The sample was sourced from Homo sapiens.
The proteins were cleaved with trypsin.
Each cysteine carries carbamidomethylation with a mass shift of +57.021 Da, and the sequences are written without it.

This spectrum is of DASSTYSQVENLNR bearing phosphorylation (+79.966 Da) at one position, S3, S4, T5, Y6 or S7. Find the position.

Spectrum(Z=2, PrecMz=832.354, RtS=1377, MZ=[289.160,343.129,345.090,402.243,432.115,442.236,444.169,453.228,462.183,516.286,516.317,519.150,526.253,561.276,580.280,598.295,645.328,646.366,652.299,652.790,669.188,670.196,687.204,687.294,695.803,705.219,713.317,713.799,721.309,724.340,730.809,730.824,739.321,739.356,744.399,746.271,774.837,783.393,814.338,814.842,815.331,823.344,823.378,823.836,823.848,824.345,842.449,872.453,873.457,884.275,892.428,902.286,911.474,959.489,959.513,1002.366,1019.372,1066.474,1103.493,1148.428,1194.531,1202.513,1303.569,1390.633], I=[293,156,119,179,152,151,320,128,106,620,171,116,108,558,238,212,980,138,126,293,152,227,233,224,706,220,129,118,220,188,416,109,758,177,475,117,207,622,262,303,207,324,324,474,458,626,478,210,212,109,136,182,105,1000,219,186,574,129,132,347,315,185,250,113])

The fragment evidence, b(5) at 462.183 and y(9) at 1202.513, agrees with Y6 but not with T5. Judged by b(6) at 705.219 and y(8) at 959.489, the fit is to Y6 and not to S7. The assignment to Y6 agrees with y(10)++ at 652.299, y(9) at 1202.513 and y(10) at 1303.569, while the assignment to S4 does not. The answer is Y6, corresponding to DASSTY(ph)SQVENLNR.

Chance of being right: 0.99
Fragment annotation:
959.489: y(8)
645.328: y(5)
739.321: y(12)++
695.803: y(11)++
824.345: precursor-H2O++ 2nd isotope
516.286: y(4)
1019.372: b(9)
744.399: y(6)
823.836: precursor-NH3++
823.848: precursor-H2O++ isotope
730.809: y(12)-NH3++
1148.428: b(10)
823.344: precursor-H2O++
444.169: b(5)-H2O
289.160: y(2)
1303.569: y(10)
687.204: b(6)-H2O
687.294: y(11)-NH3++
705.219: b(6)
873.457: y(7) isotope
872.453: y(7)
774.837: y(13)++
1202.513: y(9)
902.286: b(8)-H2O
402.243: y(3)
343.129: b(4)-H2O
432.115: int. STY(ph)
652.299: y(10)++
519.150: int. SSTY(ph)
462.183: b(5)